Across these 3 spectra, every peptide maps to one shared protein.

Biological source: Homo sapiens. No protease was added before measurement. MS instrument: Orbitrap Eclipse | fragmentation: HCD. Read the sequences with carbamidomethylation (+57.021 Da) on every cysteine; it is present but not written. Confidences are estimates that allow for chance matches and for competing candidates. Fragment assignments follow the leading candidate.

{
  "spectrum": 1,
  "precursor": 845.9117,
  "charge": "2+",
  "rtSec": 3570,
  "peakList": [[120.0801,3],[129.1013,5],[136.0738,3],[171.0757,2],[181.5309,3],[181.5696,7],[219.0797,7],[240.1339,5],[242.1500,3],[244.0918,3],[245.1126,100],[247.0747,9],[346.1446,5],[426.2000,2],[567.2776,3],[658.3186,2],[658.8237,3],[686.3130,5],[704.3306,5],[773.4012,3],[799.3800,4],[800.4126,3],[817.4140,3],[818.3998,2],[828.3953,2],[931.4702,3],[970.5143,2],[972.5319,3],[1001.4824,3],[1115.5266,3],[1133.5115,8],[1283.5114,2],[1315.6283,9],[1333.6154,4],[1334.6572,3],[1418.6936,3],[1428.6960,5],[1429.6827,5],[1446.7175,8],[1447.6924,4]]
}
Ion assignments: y(2)+ +PE 245.1126; b(2)+ +DM 247.0747; b(3)+ +V 346.1446; b(6)+ +EKT 704.3306; b(7)+ +I 817.4140; b(8)+ +N 931.4702; b(10)+ +SD 1133.5115; b(12)+ +IS 1333.6154; b(13)+ +I 1446.7175; b(6)-H2O+ 686.3130; b(12)-H2O+ 1315.6283; b(12)-H2O++ 658.3186; b(13)-H2O+ 1428.6960; b(13)-NH3+ 1429.6827; a(2)+ 219.0797; b(12)-H2O++ isotope 658.8237
Candidate sequences:
#1 DMVEKTINSDISIPE - very strong, 99%

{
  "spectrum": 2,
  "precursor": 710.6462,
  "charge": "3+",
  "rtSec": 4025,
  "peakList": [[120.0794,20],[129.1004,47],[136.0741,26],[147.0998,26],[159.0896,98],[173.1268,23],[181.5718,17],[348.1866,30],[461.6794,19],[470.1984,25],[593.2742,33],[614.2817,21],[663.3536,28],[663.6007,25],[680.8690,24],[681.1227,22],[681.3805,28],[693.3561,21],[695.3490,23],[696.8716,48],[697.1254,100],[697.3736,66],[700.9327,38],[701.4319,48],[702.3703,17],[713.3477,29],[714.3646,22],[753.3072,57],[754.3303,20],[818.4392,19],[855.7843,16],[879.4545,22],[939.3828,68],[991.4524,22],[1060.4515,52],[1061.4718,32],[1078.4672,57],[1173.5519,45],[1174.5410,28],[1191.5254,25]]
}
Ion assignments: y(3)+ +KSN 348.1866; y(5)+ +NM 593.2742; y(6)+ +C 753.3072; y(7)+ +W 939.3828; y(7)++ 470.1984; b(5)+ 614.2817; b(6)+ +V 713.3477; b(8)+ +YD 991.4524; b(9)+ +S 1078.4672; y(7)-NH3++ 461.6794; b(6)-H2O+ 695.3490; b(9)-H2O+ 1060.4515; b(10)-H2O+ 1173.5519; immonium Y 136.0741; immonium W 159.0896
Candidate sequences:
#1 LMMHTVYDSIWCNMKSN - very strong, 99%

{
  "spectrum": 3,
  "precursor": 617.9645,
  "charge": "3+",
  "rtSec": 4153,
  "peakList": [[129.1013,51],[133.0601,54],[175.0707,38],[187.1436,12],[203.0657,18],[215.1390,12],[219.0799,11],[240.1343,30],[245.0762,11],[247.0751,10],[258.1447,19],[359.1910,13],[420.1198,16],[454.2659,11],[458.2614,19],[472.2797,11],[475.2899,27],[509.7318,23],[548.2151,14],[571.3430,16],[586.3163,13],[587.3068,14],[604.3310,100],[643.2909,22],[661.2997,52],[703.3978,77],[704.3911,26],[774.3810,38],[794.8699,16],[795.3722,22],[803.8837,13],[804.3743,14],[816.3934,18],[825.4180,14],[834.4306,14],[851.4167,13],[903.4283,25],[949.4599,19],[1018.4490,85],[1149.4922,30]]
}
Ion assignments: y(1)+ +N 133.0601; y(4)+ +KTI 475.2899; y(5)+ +E 604.3310; y(6)+ +V 703.3978; y(7)+ +M 834.4306; y(8)+ +D 949.4599; y(14)++ 825.4180; b(2)+ +DS 203.0657; b(4)+ +GC 420.1198; b(5)+ +K 548.2151; b(6)+ +L 661.2997; b(7)+ +L 774.3810; b(8)+ +E 903.4283; b(9)+ +D 1018.4490; b(9)++ 509.7318; b(10)+ +M 1149.4922; b(14)++ 803.8837; y(4)-NH3+ 458.2614; y(5)-H2O+ 586.3163; y(5)-NH3+ 587.3068; b(6)-H2O+ 643.2909; b(14)-H2O++ 794.8699; b(14)-NH3++ 795.3722; b(15)-H2O++ 851.4167; a(2)+ 175.0707; int TI-CO 187.1436; int TI 215.1390; int DM-CO 219.0799; int EK-H2O 240.1343; int ED 245.0762; int DM 247.0751; int EK 258.1447; int EKT 359.1910; int EKTI 472.2797
Candidate sequences:
#1 DSGCKLLEDMVEKTIN - very strong, 99%

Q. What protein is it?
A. Mammaglobin-B (SCGB2A1, O75556).

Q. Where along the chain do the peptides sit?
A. DSGCKLLEDMVEKTIN (19-34), DMVEKTINSDISIPE (27-41), LMMHTVYDSIWCNMKSN (79-95).

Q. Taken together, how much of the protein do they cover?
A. Residues covered: 40; residues in the protein: 95; coverage: 42%.